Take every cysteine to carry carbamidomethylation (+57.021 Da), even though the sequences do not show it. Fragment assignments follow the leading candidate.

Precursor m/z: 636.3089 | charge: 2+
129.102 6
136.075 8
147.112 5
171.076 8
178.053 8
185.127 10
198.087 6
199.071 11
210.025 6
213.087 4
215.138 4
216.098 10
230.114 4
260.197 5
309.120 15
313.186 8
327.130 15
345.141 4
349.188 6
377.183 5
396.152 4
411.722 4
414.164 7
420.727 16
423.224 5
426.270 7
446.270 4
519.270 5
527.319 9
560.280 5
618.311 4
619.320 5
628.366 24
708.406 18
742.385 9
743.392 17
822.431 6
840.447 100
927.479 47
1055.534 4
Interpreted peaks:
m/z 185.13: y1
m/z 313.19: y2
m/z 426.27: y3
m/z 527.32: y4
m/z 628.37: y5
m/z 743.39: y6
m/z 840.45: y7
m/z 420.73: y7++
m/z 927.48: y8
m/z 1055.53: y9
m/z 345.14: b3
m/z 822.43: y7-H2O
m/z 411.72: y7-H2O++
m/z 519.27: y9-H2O++
m/z 199.07: b2-H2O
m/z 327.13: b3-H2O
m/z 414.16: b4-H2O
m/z 198.09: internal SQ-H2O
m/z 213.09: internal PD
m/z 215.14: internal TI
m/z 216.10: internal SQ
Peptide: ESQSPDTTIQR(+10) 0.99
Mass error: +0.3 ppm
Share of listed intensity explained: 71%
Backbone bonds with an ion: 9 of 10
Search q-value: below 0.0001
Source protein: Transportin-1 (TNPO1, Q92973)
Residues: 29-39
Taxon: Homo sapiens
Order not shown by the fragments: E1-S2

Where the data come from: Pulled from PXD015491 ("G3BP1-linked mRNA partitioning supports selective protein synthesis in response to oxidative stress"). Origin (species): Homo sapiens. Conditions of this sample: strain: PC-3; material: cells; extract: streptavidin pull-down of APEX-biotinylated proteins; silac mix: light empty-vector APEX control and heavy APEX-G3BP1. Digestion of the proteins employed trypsin. Data were collected with HCD fragmentation on Orbitrap Fusion Lumos.